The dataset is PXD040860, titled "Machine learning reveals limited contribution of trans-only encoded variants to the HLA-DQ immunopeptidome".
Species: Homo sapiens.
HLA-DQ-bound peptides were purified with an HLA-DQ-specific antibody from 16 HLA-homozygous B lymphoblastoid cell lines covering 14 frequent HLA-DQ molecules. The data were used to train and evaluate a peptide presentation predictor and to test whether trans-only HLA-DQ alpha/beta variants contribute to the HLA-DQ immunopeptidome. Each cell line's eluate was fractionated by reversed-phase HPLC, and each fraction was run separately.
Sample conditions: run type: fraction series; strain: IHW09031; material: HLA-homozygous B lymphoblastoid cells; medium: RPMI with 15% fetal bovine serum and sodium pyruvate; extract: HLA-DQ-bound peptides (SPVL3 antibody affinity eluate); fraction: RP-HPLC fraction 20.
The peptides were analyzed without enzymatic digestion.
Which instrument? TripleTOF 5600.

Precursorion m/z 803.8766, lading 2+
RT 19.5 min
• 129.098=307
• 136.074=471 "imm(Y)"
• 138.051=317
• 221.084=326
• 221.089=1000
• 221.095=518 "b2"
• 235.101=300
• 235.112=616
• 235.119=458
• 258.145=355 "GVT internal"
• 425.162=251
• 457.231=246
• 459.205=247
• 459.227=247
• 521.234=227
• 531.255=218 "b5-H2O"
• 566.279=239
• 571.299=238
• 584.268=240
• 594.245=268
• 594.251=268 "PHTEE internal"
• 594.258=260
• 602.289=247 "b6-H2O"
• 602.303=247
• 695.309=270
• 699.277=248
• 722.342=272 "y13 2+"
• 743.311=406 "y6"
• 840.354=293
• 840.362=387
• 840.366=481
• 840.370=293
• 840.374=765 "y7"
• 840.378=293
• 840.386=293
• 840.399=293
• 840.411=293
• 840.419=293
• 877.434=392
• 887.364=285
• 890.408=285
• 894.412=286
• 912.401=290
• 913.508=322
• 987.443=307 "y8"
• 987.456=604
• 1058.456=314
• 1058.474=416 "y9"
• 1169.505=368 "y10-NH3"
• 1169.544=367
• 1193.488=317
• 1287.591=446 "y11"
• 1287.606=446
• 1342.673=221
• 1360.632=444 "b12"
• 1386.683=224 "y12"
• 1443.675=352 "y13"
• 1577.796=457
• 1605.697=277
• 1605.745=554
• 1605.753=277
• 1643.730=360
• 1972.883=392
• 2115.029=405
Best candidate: YGVTQAFPHTEEEV (prob. 99%)
PTMs: none | Chemical formula: C72H103N17O25 | Precursor mass error: +4.7 ppm | Backbone bonds with an ion: 8 of 13 | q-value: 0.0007 | Protein's organism: Homo sapiens